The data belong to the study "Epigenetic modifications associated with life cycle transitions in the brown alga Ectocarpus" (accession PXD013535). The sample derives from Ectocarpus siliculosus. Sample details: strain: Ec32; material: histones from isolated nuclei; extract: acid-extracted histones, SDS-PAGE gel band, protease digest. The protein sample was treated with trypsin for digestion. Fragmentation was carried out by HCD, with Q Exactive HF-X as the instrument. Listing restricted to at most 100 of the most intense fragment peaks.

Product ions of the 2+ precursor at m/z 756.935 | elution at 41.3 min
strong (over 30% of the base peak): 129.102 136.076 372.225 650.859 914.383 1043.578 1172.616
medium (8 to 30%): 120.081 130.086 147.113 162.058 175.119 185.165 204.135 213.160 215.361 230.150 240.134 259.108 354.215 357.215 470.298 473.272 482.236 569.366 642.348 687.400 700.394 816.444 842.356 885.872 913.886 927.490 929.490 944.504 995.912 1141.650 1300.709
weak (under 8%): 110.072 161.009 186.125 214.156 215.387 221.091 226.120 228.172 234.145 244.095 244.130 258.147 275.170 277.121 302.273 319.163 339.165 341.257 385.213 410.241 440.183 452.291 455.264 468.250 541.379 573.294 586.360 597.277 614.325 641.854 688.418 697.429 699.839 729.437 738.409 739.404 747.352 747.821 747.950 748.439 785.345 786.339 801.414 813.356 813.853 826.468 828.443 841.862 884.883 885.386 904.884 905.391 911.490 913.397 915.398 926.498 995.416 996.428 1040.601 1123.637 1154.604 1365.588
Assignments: 129.10: y1-H2O; 130.09: y1-NH3; 147.11: y1; 185.17: a2; 186.13: y2-H2O; 204.14: y2; 213.16: b2; 226.12: internal PAG; 228.17: internal VK; 258.15: y3-NH3; 275.17: y3; 341.26: b3; 354.22: y4-H2O; 357.22: internal VKE; 372.23: y4; 452.29: b4-H2O; 455.26: y5-H2O; 470.30: b4; 473.27: y5; 569.37: b5; 586.36: y6; 641.85: y12-H2O++; 642.35: y12-NH3++; 650.86: y12++; 687.40: y7; 697.43: b6; 700.39: y13++; 816.44: y8; 826.47: b7; 926.50: y9-H2O; 944.50: y9; 1040.60: b9; 1043.58: y10; 1123.64: b10-H2O; 1141.65: b10; 1154.60: y11-H2O; 1172.62: y11; 1300.71: y12
Peptide call: LVKEVQETLTPAGK (very high)
Molecular formula: C67H117N17O22
Calculated monoisotopic mass: 1511.8559 Da
Bonds covered: 13 of 13
Protein match: Core Histone H2A/H2B/H3 domain-containing protein (Esi_0033_0106, D7FXM0)
Precursor neutral mass: 1511.855 Da
Order not shown by the fragments: none